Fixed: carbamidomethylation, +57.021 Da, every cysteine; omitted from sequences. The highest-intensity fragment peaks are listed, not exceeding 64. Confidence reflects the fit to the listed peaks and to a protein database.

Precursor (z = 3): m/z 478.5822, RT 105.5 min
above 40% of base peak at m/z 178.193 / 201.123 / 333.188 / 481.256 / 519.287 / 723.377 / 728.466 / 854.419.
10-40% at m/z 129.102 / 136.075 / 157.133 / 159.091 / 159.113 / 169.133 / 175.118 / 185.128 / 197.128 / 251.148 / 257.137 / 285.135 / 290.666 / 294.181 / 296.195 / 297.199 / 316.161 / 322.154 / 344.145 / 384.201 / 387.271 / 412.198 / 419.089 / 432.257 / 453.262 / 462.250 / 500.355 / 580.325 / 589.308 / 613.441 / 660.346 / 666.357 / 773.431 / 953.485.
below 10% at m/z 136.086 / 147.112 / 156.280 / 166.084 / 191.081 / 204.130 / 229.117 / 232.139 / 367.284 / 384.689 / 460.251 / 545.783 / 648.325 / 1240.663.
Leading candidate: PVFHVMGFSVTGR
Probability correct: 0.99
Mass error: -2.6 ppm; Explained intensity: 41%; Bond coverage: 11 of 12; Peptide ends: one end was not made by the enzyme
Peak labels: 169.133 (a2); 175.118 (y1); 197.128 (b2); 232.139 (y2); 290.666 (b5++); 316.161 (y3-NH3); 333.188 (y3); 384.201 (internal VFH); 432.257 (y4); 453.262 (a4); 481.256 (b4); 519.287 (y5); 545.783 (y10++); 580.325 (b5); 666.357 (y6); 723.377 (y7); 854.419 (y8); 953.485 (y9)

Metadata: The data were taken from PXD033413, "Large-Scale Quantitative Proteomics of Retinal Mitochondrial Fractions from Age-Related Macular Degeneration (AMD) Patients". The sample analysed here came from Homo sapiens. Sample conditions: material: retinal pigment epithelium, organelle-enriched fraction; clinical group: early AMD (Minnesota Grading System stage 2). Proteins were subjected to digestion with trypsin. Measured on Orbitrap Fusion Lumos.